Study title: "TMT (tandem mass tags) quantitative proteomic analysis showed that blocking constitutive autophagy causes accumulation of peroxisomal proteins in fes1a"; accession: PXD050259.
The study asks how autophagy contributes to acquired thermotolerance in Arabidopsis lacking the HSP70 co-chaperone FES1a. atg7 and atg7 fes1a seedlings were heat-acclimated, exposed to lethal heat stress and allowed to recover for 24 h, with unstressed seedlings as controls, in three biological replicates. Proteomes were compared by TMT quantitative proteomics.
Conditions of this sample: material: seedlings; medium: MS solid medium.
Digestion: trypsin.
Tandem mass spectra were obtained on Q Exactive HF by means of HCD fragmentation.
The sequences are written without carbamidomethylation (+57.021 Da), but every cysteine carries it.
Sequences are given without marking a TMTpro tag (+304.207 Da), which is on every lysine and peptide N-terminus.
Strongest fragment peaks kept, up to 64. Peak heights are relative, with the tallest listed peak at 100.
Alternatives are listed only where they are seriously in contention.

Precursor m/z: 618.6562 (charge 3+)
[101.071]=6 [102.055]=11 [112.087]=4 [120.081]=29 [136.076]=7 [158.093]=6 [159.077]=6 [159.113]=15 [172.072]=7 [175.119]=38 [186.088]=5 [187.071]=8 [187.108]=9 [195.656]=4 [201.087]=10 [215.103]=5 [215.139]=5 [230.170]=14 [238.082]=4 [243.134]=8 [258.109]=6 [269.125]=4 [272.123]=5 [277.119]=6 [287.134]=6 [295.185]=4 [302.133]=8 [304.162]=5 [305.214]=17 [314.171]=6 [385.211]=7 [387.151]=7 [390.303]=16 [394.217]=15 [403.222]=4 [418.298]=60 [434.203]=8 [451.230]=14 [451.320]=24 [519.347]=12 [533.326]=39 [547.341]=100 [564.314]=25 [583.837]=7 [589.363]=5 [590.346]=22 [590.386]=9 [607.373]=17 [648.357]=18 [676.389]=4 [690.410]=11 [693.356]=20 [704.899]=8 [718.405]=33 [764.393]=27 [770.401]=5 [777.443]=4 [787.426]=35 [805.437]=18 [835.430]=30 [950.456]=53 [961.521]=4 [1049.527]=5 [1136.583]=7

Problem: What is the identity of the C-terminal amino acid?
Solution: Arginine, symbol R.

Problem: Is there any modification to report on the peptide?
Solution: No.

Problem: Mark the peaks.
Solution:
175.119: y1
304.162: y2
451.230: y3
564.314: y4
693.356: y5
764.393: y6
835.430: y7
950.456: y8
1049.527: y9
418.298: b1
533.326: b2
590.346: b3
718.405: b4
805.437: b5
158.093: y1-NH3
287.134: y2-NH3
434.203: y3-NH3
787.426: b5-H2O
390.303: a1
690.410: a4
777.443: a5
159.077: DA-CO internal
159.113: SV-CO internal
186.088: GQ internal
187.071: DA internal
187.108: SV internal
201.087: AE internal
215.103: VD internal
215.139: EL-CO internal
243.134: EL internal
258.109: DAA internal
272.123: AAE internal
277.119: FE internal
302.133: SVD internal
314.171: AEL internal
385.211: AAEL internal
387.151: DAAE internal
101.071: Imm-Q
102.055: Imm-E
112.087: Imm-R-NH3
120.081: Imm-F
305.214: whole tag

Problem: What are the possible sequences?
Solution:
  LDGQSVDAAELFER (prob. 99%)

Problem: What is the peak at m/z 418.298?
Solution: The ion b1 gives the peak at m/z 418.298; it corresponds to the first residue (L), charge 1+.

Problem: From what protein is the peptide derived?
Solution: DnaJ protein P58IPK homolog (P58IPK, Q9LYW9), residues 43 to 56 (shared; other genes: 1).

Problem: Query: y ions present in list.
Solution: y1, y2, y3, y4, y5, y6, y7, y8 and y9.

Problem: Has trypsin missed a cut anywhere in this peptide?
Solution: No missed sites.